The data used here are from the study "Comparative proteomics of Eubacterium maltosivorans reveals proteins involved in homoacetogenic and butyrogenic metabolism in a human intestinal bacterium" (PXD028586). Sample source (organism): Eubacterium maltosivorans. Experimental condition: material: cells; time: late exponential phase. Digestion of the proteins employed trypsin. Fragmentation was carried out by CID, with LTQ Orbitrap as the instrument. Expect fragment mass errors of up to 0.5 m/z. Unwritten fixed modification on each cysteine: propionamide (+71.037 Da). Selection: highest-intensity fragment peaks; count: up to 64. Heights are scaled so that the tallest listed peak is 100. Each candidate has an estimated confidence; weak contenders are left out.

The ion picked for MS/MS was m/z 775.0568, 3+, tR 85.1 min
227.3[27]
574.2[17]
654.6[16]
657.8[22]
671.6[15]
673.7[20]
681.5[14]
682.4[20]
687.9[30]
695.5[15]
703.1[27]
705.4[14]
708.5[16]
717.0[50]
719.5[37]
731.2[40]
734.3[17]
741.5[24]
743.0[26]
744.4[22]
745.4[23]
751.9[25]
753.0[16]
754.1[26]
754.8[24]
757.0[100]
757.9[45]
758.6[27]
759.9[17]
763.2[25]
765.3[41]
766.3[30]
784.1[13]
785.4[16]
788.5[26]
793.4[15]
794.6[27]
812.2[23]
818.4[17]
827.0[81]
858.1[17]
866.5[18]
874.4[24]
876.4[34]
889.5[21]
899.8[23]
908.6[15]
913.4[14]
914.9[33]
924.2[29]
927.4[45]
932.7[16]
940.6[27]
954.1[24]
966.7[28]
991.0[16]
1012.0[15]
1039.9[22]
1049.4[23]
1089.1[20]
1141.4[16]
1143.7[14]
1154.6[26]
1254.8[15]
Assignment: TQIPHESFEIIDNQPAENLK
Certainty: very high
Modified residues: none | Chemical formula: C102H159N27O35 | Calculated monoisotopic mass: 2322.1492 Da | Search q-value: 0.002 | Source protein: Uncharacterized protein (CPZ25_007900, A0A4P9C760) | Residues: 105-124 | Neutral mass: 2322.149 Da
Explained peaks: 574.2 (y5+), 671.6 (y6+), 913.4 (y8+), 1141.4 (y10+), 1254.8 (y11+), 874.4 (y15++), 991.0 (y17++), 741.5 (y19+++), 793.4 (b7+), 940.6 (b8+), 763.2 (b13++), 827.0 (b14++), 1089.1 (b19++), 757.0 (y13-H2O++), 866.5 (b15-H2O++)